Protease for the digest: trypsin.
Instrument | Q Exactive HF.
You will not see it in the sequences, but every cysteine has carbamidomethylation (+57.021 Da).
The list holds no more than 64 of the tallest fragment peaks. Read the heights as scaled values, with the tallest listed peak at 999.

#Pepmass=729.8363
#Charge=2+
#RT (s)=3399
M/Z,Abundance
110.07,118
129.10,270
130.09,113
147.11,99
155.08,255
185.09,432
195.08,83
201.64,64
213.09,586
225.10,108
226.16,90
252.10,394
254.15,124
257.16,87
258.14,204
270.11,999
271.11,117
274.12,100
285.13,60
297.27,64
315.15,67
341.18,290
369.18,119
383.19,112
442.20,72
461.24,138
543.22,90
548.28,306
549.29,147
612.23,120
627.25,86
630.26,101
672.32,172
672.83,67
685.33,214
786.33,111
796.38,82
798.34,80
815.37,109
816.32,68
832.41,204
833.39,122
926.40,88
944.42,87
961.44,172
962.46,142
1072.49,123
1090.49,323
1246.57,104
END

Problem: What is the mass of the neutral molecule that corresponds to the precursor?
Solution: 1457.658 Da, where the mass equals 2 times (m/z − 1.00728).

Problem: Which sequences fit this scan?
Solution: DPGVEEFHSWQK (firm)

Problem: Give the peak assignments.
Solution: 147.11 is y_1 +K, 461.24 is y_3 +WQ, 548.28 is y_4 +S, 685.33 is y_5 +H, 832.41 is y_6 +F, 961.44 is y_7 +E, 1090.49 is y_8 +E, 1246.57 is y_10 +GV, 672.32 is y_11²⁺ +P, 213.09 is b_2 +DP, 270.11 is b_3 +G, 369.18 is b_4 +V, 627.25 is b_6 +EE, 129.10 is y_1-H2O, 130.09 is y_1-NH3, 257.16 is y_2-H2O, 258.14 is y_2-NH3, 815.37 is y_6-NH3, 944.42 is y_7-NH3, 1072.49 is y_8-H2O, 195.08 is b_2-H2O, 252.10 is b_3-H2O, 185.09 is a_2, 341.18 is a_4, 155.08 is int. PG, 225.10 is int. HS, 274.12 is int. SW, 285.13 is int. FH, 315.15 is int. WQ, 383.19 is int. PGVE, 543.22 is int. EEFH, 110.07 is immonium H

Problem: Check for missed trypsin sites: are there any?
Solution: No missed sites.

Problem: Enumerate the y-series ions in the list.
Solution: y1, y3, y4, y5, y6, y7, y8, y10 and y11.

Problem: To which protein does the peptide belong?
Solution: N-acetylglucosamine-6-phosphate deacetylase (nagA, A0A0H2ZNU1, Streptococcus pneumoniae), residues 147 to 158.